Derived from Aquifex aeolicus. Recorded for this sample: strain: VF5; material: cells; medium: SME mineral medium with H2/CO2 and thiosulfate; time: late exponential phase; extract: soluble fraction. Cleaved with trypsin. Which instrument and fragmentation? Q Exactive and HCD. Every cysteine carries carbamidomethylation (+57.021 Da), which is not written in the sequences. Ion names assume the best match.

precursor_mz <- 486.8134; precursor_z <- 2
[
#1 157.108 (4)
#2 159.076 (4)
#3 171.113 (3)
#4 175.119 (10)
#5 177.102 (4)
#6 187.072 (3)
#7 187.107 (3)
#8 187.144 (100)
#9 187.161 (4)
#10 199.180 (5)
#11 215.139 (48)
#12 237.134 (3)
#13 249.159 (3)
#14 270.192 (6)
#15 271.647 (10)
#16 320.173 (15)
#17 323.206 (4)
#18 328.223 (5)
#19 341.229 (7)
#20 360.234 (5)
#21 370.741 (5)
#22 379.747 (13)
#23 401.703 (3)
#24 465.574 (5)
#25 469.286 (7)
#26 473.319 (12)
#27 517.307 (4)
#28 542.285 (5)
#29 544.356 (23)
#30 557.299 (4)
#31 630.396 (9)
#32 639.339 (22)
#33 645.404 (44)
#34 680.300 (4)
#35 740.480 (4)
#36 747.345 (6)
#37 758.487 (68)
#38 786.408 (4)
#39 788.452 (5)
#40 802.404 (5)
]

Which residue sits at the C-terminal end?
K, lysine.

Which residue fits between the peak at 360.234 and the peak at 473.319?
Peak-to-peak difference 113.085; matches leucine or isoleucine (L/I), residue mass 113.084.

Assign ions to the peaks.
171.11	IG internal
187.14	a2
215.14	b2
323.21	y6 2+
328.22	b3
360.23	y3
370.74	y7-H2O 2+
379.75	y7 2+
473.32	y4
544.36	y5
645.40	y6
740.48	y7-H2O
758.49	y7

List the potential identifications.
TILTAIGRK
Match confidence: very high
Lower-ranked matches: -

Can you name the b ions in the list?
b2 and b3.

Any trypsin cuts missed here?
1, C-terminal to R8.

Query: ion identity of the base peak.
The peak at m/z 187.144 belongs to a2, i.e. the first 2 residues (TI), charge 1+, minus CO.